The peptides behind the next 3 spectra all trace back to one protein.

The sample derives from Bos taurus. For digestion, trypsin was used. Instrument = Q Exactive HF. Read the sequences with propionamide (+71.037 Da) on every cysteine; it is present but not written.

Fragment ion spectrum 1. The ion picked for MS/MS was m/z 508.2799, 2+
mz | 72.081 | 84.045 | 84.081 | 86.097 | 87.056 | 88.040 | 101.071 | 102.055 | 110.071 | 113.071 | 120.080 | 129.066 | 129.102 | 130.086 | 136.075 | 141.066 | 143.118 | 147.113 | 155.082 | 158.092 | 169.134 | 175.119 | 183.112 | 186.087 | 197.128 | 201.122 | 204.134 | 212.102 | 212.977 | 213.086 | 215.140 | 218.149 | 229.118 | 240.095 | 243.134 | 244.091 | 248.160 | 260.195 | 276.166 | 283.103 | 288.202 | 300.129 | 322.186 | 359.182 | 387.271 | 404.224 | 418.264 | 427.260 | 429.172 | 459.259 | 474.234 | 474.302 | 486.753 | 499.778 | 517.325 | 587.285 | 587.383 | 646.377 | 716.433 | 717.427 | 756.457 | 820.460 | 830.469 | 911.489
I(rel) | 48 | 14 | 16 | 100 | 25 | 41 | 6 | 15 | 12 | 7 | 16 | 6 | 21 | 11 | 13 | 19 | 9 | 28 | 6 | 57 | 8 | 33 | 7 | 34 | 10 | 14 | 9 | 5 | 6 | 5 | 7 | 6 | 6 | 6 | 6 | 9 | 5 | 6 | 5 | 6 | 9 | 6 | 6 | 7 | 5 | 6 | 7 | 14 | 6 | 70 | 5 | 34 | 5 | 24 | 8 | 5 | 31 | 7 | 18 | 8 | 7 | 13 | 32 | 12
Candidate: NANELSVLR
ID confidence: 99%
Fragment ions: 86.10 (L/I immonium), 158.09 (a2), 72.08 (V immonium), 186.09 (b2), 474.30 (y4), 175.12 (y1), 830.47 (y7), 587.38 (y5), 87.06 (a1), 716.43 (y6), 102.06 (E immonium), 84.05 (E-H2O immonium), 201.12 (int(LS)), 288.20 (y2), 244.09 (int(NE)), 183.11 (int(LS-H2O)), 215.14 (int(EL-CO)), 283.10 (b3-NH3), 243.13 (int(EL)), 300.13 (b3), 429.17 (b4), 387.27 (y3)

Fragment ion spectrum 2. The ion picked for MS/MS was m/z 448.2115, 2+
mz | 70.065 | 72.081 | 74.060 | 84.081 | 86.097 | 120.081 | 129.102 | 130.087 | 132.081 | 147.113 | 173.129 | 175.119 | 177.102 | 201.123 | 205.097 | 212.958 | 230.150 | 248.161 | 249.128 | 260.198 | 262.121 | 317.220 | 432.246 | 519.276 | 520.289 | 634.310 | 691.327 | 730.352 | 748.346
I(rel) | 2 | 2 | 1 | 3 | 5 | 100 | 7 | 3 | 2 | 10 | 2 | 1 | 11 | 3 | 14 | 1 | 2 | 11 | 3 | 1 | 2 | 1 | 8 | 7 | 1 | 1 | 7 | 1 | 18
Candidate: FGGDSPSTK
ID confidence: 99%
Fragment ions: 120.08 (F immonium), 748.35 (y8), 205.10 (b2), 177.10 (a2), 248.16 (y2), 147.11 (y1), 432.25 (y4), 129.10 (y1-H2O), 691.33 (y7), 519.28 (y5), 84.08 (K-NH3 immonium), 130.09 (y1-NH3), 230.15 (y2-H2O), 262.12 (b3), 70.07 (P immonium), 74.06 (T immonium), 634.31 (y6)

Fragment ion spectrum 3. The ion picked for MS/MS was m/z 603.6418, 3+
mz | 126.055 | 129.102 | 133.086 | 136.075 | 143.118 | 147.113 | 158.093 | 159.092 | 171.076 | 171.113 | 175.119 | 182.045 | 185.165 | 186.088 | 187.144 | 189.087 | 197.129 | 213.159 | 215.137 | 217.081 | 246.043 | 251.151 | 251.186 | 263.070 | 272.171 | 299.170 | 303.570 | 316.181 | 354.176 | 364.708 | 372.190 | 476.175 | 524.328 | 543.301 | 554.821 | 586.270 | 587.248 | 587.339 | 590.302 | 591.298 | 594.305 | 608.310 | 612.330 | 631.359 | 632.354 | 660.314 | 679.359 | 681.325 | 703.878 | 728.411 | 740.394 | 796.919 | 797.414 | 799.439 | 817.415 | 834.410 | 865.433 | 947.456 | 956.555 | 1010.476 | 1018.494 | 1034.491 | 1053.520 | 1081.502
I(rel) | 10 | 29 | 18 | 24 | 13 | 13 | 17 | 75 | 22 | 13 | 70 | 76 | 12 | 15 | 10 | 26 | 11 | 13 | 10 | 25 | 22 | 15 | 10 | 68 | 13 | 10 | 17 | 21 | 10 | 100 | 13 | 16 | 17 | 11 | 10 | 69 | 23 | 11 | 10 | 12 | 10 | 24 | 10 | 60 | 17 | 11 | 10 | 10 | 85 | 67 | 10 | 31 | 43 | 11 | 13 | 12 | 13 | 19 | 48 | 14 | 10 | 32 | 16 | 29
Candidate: SEWPREPQAPPYVPR
ID confidence: 99%
Fragment ions: 364.71 (y6++), 703.88 (y12++), 159.09 (W immonium), 175.12 (y1), 728.41 (y6), 631.36 (y5), 797.41 (y13++ M+1), 796.92 (y13++), 1081.50 (b9), 189.09 (a2), 217.08 (b2), 608.31 (int(PREPQ)), 136.08 (Y immonium), 316.18 (y5++), 158.09 (y1-NH3), 1010.48 (b8), 272.17 (y2), 799.44 (y7), 197.13 (int(VP))

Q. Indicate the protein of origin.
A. Epidermal growth factor receptor kinase substrate 8-like protein 2 (EPS8L2, G5E5T1).

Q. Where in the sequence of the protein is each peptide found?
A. FGGDSPSTK (351-359), SEWPREPQAPPYVPR (543-557), NANELSVLR (645-653).

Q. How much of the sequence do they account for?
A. Coverage = 33/851 residues = 4%.